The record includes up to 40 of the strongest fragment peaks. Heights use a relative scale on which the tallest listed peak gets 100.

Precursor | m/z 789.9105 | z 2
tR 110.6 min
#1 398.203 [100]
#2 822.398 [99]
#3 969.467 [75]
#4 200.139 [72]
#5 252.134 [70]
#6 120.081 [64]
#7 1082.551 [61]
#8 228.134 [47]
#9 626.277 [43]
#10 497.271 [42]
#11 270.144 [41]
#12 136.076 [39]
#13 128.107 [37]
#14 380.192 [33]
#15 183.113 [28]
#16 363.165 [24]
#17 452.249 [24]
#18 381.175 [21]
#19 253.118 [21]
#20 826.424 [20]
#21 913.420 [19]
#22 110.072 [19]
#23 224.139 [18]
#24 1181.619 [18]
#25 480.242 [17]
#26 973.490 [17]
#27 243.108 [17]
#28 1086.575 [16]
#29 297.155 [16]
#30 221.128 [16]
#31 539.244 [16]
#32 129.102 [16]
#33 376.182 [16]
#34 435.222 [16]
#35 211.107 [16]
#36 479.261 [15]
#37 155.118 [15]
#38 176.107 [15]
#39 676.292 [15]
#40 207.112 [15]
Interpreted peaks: 376.182: y3, 539.244: y4, 626.277: y5, 822.398: y7, 969.467: y8, 1082.551: y9, 1181.619: y10, 270.144: b2, 398.203: b3, 497.271: b4, 129.102: y1-H2O, 252.134: b2-H2O, 253.118: b2-NH3, 380.192: b3-H2O, 381.175: b3-NH3, 479.261: b4-H2O, 480.242: b4-NH3, 128.107: a1, 200.139: int(QV-CO), 228.134: int(QV), 243.108: int(NQ), 676.292: int(PVSYND), 120.081: immonium F, 136.076: immonium Y
Proposed peptides:
#1 [+42.0106]-LNQVIFPVSYNDK | confident, 99%
Mass error: -1.6 ppm | Explained intensity: 77% | Cleavages seen: 8 of 12 | Protein match: N-alpha-acetyltransferase 50 (NAA50, Q9GZZ1) | Organism: Homo sapiens | Neutral mass: 1577.806 Da | Stretches of unproven order: L1-N2, P7-V8, N11-K13

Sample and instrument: The sample is from Homo sapiens. Conditions of this sample: strain: SH-SY5Y; material: cells; genotype: tetracycline-inducible TrkA expression, induced; treatment: NGF, unstimulated control (SILAC mix); method: Q Exactive, triple SILAC labelling; extract: whole proteome, fractionated; silac time points: 0, 24, 48 h; fraction: F10. Enzyme used for proteolysis: trypsin. The technique used to fragment the peptides was HCD.